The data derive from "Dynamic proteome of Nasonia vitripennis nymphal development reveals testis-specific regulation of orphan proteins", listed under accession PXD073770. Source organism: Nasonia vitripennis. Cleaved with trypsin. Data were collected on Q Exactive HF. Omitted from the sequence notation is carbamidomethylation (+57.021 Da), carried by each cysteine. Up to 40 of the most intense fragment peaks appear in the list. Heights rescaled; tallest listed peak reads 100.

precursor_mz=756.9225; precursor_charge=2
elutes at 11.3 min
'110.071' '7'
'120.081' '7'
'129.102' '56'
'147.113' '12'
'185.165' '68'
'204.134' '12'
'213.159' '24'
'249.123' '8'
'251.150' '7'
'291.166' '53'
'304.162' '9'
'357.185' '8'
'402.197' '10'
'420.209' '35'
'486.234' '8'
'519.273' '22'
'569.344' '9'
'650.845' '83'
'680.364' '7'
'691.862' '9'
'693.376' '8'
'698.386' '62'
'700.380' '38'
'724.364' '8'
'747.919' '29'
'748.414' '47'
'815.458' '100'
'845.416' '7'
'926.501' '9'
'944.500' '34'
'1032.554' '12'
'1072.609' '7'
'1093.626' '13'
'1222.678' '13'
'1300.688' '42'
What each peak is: 147.113: y1 +K, 204.134: y2 +G, 291.166: y3 +S, 420.209: y4 +E, 519.273: y5 +V, 815.458: y8 +PAK, 944.500: y9 +E, 1072.609: y10 +K, 1300.688: y13 +GGN, 650.845: y13^2, 700.380: y14^2 +V, 213.159: b2 +IV, 569.344: b6, 698.386: b7 +E, 1093.626: b11, 1222.678: b12 +E, 129.102: y1-H2O, 402.197: y4-H2O, 926.501: y9-H2O, 691.862: y14-NH3^2, 680.364: b7-H2O, 185.165: a2, 747.919: prec-H2O^2, 748.414: prec-NH3^2, 357.185: internal-GGNK
Call: IVGGNKEPAKVESGK - 0.99
Elemental formula: C65H113N19O22
Calculated monoisotopic mass: 1511.8308 Da
Precursor mass error: -0.2 ppm
Explained intensity: 91%
Cleavages seen: 10 of 14
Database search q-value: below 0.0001
From protein: Hydroxysteroid dehydrogenase-like protein 2 (100117097, A0A7M7G8R7)
Location: 286-300
Protein's organism: Nasonia vitripennis
Stretches of unproven order: G3-N5, P8-K10